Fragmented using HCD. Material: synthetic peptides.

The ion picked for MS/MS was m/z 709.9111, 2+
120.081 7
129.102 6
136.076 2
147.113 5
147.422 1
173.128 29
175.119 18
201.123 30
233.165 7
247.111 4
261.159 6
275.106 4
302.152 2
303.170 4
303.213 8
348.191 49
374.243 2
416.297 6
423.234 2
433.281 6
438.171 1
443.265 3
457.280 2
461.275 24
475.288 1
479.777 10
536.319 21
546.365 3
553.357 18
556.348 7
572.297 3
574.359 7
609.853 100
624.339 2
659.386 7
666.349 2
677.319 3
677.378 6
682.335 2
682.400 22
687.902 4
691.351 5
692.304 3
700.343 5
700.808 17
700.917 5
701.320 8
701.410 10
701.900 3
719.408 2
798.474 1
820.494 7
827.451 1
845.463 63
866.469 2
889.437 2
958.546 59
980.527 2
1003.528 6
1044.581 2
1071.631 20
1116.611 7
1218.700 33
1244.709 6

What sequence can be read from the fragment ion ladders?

A neutral mass of 1417.808 Da follows from the precursor at m/z 709.9111 with charge 2+.

The y ions, taken from the C-terminus, build up from water plus a proton (19.018):
y1 175.119: +156.101 = R
y2 303.213: +128.094 = K
y3 416.297: +113.084 = L/I
y4 553.357: +137.060 = H
y5 682.400: +129.043 = E
y6 845.463: +163.063 = Y
y7 958.546: +113.083 = L/I
y8 1071.631: +113.085 = L/I
y9 1218.700: +147.069 = F
End of the y ladder to MH+: 200.11 = a gap that may be L/I + S, or T + V (this step gives no order)

b ions: N-terminus first, starting mass one proton (1.007):
b2 201.123: +200.116 = a gap that may be L/I + S, or T + V (this step gives no order)
b3 348.191: +147.068 = F
b4 461.275: +113.084 = L/I
b5 574.359: +113.084 = L/I
b7 866.469: +292.110 = a gap that may be E + Y (this step gives no order)
b8 1003.528: +137.059 = H
b9 1116.611: +113.083 = L/I
b10 1244.709: +128.098 = K
Last b ion to MH+ minus water: 156.10 = R

Sequence with mass gaps: (200.116 Da)FLLYEHLKR. I and L are not distinguished.

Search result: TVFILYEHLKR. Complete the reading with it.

Gap 200.116 -> TV (200.116)
The whole peptide comes to 1417.808 Da, against 1417.808 measured.

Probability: 99%
Fragment matches:
120.081	immonium F
136.076	immonium Y
173.128	a2
175.119	y1
201.123	b2
233.165	int FI-CO
261.159	int FI
303.213	y2
348.191	b3
374.243	int FIL
416.297	y3
423.234	y6(2+)
433.281	a4
443.265	b4-H2O
461.275	b4
479.777	y7(2+)
536.319	y8(2+)
546.365	a5
553.357	y4
556.348	b5-H2O
574.359	b5
609.853	y9(2+)
659.386	y10(2+)
682.400	y5
719.408	b6-H2O
827.451	y6-H2O
845.463	y6
866.469	b7
958.546	y7
1003.528	b8
1071.631	y8
1116.611	b9
1218.700	y9
1244.709	b10